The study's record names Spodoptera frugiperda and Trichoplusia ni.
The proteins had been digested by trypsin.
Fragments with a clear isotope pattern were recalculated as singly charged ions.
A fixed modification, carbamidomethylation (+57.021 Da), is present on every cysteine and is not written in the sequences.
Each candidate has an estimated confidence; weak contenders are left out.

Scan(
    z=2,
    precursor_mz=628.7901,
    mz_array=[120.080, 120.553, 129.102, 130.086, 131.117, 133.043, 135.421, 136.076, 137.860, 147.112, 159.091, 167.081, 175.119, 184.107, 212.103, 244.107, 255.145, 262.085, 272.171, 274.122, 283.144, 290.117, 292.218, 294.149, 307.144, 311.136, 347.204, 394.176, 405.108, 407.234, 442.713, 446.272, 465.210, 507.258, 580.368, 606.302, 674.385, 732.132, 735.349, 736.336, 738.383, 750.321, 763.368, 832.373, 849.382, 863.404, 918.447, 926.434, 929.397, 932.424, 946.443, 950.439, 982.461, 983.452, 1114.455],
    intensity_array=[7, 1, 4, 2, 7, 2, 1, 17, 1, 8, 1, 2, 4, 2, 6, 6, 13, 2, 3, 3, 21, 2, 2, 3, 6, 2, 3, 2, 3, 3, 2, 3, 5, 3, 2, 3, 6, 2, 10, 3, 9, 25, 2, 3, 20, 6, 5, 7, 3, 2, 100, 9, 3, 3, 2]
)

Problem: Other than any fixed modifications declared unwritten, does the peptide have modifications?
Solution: No, none to report.

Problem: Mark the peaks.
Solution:
120.080	imm(F)
133.043	imm(C(cam))
136.076	imm(Y)
175.119	y1
184.107	int(PN-CO)
212.103	int(PN)
283.144	a2
311.136	b2
347.204	y3
446.272	y4
465.210	y8-NH3^2
606.302	y5
735.349	y6
832.373	y7-NH3
849.382	y7
946.443	y8

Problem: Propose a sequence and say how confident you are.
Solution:
* YFPNECVATR, probability 99%

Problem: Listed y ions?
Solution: y1, y3, y4, y5, y6, y7 and y8.

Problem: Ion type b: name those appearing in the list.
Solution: b2.

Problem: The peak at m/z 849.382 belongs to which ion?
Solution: The ion observed at m/z 849.382 is y7. It represents the last 7 residues (NECVATR), charge 1+.

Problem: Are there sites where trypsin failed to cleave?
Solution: No missed sites.